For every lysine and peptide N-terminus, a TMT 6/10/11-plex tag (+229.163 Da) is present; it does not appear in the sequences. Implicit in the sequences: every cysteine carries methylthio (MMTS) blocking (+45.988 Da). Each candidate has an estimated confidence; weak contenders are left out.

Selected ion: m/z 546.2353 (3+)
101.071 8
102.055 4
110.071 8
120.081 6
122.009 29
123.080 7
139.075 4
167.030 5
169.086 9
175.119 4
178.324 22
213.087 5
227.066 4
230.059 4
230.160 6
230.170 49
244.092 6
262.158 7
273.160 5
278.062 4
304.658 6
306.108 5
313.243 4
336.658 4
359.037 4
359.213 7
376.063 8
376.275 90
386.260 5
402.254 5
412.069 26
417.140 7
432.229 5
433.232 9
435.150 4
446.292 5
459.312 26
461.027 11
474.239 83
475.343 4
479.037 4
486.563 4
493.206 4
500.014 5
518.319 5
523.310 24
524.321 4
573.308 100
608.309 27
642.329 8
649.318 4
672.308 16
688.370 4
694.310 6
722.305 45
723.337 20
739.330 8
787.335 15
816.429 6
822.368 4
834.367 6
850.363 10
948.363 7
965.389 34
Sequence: EDVCQDCM[Oxidation]K (0.99)
Elemental formula: C58[13C]8H111N13[15N]2O22S5
Precursor mass error: -0.0 ppm
Matched intensity: 72%
Bonds covered: 8 of 8
Protein match: Prosaposin (Psap, Q61207)
Precursor neutral mass: 1635.684 Da
Termini: one end was not made by the enzyme
Order not fixed by the main ion series: none
Peaks accounted for: 573.308 b3, 376.275 y1, 474.239 b2, 230.170 whole tag, 722.305 b4, 965.389 b6, 608.309 y3-64, 412.069 int. DCM[Oxidation], 459.312 y2-64, 523.310 y2, 723.337 y4-64, 672.308 y3, 787.335 y4, 850.363 b5, 101.071 immonium Q, 359.213 b1, 262.158 y2^2, 948.363 b6-17, 694.310 a4, 244.092 int. QD, 304.658 y3-64^2, 230.160 y2-64^2, 102.055 immonium E, 336.658 y3^2, 278.062 int. CQ, 822.368 a5

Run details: Organism(s): Mus musculus. Sample details: strain: C57BL/6J; material: quadriceps muscle; extract: TiO2 phosphopeptide enrichment (acetyl-lysine flow-through); sex: female; mixed groups: young, aged, aged + Corylin, pooled reference. The digesting enzyme was trypsin. Analysis was carried out on Orbitrap Fusion Lumos.